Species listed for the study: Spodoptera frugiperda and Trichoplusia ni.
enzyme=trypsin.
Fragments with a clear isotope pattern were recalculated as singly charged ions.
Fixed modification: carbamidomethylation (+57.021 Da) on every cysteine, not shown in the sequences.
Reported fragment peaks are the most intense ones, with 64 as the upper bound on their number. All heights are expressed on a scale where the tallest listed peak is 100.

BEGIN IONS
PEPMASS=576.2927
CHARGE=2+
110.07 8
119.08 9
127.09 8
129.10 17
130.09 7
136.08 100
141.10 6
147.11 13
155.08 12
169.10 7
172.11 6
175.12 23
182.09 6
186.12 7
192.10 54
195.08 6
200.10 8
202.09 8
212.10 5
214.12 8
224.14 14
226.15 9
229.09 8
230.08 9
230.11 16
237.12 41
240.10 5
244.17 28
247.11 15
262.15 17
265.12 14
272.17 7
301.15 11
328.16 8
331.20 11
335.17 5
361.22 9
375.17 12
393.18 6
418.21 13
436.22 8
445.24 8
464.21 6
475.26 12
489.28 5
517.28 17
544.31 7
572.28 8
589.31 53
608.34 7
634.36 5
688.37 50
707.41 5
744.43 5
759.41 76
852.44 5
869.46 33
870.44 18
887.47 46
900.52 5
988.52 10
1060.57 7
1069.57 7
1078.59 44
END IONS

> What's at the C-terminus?
Arginine, symbol R.

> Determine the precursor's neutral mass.
1150.571 Da, the result of (m/z minus 1.00728) times 2.

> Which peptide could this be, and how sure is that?
YTQAVNNVSR
Match confidence: 0.99

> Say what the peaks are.
mz,ion
136.08,Imm-Y
172.11,internal QA-CO
175.12,y1+
186.12,internal VN-CO
200.10,internal QA
212.10,internal TQ-H2O
214.12,internal VN
229.09,internal NN
230.11,internal TQ
237.12,a2+
247.11,b2-H2O+
262.15,y2+
265.12,b2+
301.15,internal TQA
328.16,internal VNN
361.22,y3+
375.17,b3-H2O+
393.18,b3+
436.22,a4+
464.21,b4+
475.26,y4+
572.28,y5-NH3+
589.31,y5+
688.37,y6+
759.41,y7+
869.46,y8-H2O+
870.44,y8-NH3+
887.47,y8+
988.52,y9+

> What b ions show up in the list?
b2, b3 and b4.

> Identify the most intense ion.
The ion at m/z 136.08 is Imm-Y, corresponding to the immonium ion of tyrosine.

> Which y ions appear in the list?
y1, y2, y3, y4, y5, y6, y7, y8 and y9.

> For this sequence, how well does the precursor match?
-1.9 ppm, based on a calculated m/z of 576.2938.